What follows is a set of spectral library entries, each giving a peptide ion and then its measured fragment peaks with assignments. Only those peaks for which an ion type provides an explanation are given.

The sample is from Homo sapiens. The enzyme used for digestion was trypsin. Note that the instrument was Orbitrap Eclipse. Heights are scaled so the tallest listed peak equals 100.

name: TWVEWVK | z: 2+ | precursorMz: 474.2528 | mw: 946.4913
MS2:
| 147.11 | 7 | <y1+>
| 159.09 | 20 | <Imm-W>
| 246.18 | 12 | <y2+>
| 260.14 | 70 | <a2+>
| 288.13 | 31 | <b2+>
| 432.26 | 20 | <y3+>
| 561.30 | 26 | <y4+>
| 660.37 | 100 | <y5+>
| 846.45 | 13 | <y6+>
Reliability: very strong, 99%

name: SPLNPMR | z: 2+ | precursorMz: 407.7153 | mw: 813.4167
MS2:
| 86.10 | 58 | <Imm-L/I>
| 157.10 | 48 | <a2+>
| 403.21 | 34 | <y3+>
| 517.26 | 33 | <y4+>
| 630.35 | 100 | <y5+>
Reliability: very strong, 98%